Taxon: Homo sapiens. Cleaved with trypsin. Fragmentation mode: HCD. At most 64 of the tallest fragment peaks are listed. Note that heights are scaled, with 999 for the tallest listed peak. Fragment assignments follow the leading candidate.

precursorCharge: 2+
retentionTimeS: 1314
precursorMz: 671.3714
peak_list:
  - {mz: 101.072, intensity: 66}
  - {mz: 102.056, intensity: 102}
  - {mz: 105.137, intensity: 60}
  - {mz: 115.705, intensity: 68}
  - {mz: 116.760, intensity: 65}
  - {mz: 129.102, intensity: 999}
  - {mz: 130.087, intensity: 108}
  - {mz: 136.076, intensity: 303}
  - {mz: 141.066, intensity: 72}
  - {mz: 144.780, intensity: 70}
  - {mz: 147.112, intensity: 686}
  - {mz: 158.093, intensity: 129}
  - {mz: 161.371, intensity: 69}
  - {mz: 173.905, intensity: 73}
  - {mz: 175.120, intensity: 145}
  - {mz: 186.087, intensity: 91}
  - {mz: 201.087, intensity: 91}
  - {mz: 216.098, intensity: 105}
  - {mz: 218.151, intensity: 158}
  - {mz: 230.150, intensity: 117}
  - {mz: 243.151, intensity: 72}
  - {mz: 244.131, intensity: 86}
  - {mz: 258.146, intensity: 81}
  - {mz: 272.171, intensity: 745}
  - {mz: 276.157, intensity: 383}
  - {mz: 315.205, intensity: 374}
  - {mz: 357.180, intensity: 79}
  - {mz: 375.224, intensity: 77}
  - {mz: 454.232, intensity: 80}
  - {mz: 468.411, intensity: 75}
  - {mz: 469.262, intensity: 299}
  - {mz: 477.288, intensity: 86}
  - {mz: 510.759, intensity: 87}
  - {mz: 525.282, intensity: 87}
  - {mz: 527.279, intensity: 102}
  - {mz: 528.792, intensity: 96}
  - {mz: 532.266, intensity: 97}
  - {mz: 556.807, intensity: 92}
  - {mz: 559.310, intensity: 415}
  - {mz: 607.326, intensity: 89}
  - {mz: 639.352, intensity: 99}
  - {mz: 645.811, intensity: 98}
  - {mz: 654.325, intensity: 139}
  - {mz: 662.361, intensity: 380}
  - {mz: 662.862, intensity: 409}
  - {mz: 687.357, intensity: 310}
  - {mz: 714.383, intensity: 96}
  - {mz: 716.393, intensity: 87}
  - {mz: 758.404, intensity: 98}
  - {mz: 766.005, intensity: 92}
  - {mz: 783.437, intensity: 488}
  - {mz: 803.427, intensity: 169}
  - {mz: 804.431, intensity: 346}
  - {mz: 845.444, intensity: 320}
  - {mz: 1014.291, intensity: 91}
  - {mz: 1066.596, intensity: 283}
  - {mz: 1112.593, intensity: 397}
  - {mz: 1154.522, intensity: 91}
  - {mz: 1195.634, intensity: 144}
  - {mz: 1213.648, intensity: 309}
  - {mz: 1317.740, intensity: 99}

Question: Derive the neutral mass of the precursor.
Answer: 1340.728 Da. Working: subtract the proton mass 1.00728 from the m/z, then multiply by 2.

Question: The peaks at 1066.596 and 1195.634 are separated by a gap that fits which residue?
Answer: A residue mass of 129.043, that of glutamate (E), matches the observed gap of 129.038.

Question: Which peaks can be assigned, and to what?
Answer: {"y1 +K": 147.11, "y2 +E": 276.16, "y3 +V": 375.22, "y5 +PS": 559.31, "y6 +Q": 687.36, "y7 +A": 758.40, "y8 +S": 845.44, "y11 +GPL": 1112.59, "y11²⁺": 556.81, "y12 +T": 1213.65, "y12²⁺": 607.33, "b2 +KT": 230.15, "b8": 783.44, "b11 +PSV": 1066.60, "b12 +E": 1195.63, "y1-H2O": 129.10, "y1-NH3": 130.09, "y2-H2O": 258.15, "b11-NH3²⁺": 525.28, "precursor-H2O²⁺": 662.36, "precursor-NH3²⁺": 662.86, "immonium Q": 101.07, "immonium E": 102.06}

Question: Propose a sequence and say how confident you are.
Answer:
- KTGPLSAQPSVEK (confidence 0.99)

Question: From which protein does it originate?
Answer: Centromere protein U (CENPU, Q71F23), residues 185 to 197.